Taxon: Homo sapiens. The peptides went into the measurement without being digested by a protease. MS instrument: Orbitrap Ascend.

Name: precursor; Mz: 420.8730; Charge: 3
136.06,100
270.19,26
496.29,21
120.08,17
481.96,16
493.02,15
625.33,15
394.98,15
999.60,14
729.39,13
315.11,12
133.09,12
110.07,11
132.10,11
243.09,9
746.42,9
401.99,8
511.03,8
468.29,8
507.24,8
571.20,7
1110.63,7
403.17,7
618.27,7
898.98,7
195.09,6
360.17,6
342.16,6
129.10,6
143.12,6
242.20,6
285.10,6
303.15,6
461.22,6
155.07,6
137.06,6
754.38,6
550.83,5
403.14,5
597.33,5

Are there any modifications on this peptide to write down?
No modifications to list.

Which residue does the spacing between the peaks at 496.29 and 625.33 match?
The gap is 129.04, which matches glutamate (E), residue mass 129.04.

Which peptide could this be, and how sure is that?
RLPEEEFGHF, confident

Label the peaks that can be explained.
imm H at 110.07; imm F at 120.08; a2 at 242.20; b2 at 270.19; y2 at 303.15; y3-H2O at 342.16; y3 at 360.17; a4 at 468.29; b4 at 496.29; y4 at 507.24; a5 at 597.33; y5-H2O at 618.27; b5 at 625.33; b6 at 754.38

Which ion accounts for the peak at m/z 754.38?
It is b6 at m/z 754.38: the first 6 residues (RLPEEE), charge 1+.

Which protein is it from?
Protein flightless-1 homolog (FLII, Q13045), residues 919 to 928.

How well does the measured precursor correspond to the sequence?
The calculated m/z comes out at 420.8718, for an error of +2.9 ppm.

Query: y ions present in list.
y2, y3 and y4.